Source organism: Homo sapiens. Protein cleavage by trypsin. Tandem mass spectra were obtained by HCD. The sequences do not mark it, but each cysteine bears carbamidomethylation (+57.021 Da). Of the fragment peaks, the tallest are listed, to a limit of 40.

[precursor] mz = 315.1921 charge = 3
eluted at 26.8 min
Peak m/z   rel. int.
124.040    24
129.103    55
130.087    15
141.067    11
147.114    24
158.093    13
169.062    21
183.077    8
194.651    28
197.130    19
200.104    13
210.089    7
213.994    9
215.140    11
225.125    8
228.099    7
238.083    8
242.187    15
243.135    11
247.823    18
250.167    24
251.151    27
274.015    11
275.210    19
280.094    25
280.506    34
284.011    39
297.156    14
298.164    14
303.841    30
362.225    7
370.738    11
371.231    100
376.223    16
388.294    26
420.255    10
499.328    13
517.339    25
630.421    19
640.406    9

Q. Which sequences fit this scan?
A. NAQLELKK
P(correct): 0.99

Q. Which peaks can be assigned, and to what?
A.
| m/z | ion |
|---|---|
| 129.103 | y1-H2O |
| 130.087 | y1-NH3 |
| 147.114 | y1 |
| 158.093 | a2 |
| 169.062 | b2-NH3 |
| 194.651 | y3^2+ |
| 200.104 | int AQ |
| 215.140 | int LE-CO |
| 225.125 | int LE-H2O |
| 242.187 | int LK |
| 243.135 | int LE |
| 250.167 | y4-H2O^2+ |
| 275.210 | y2 |
| 370.738 | y6-H2O^2+ |
| 371.231 | y6-NH3^2+ |
| 388.294 | y3 |
| 499.328 | y4-H2O |
| 517.339 | y4 |
| 630.421 | y5 |

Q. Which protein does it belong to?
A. DnaJ homolog subfamily C member 7 (DNAJC7, Q99615), residues 369 to 376.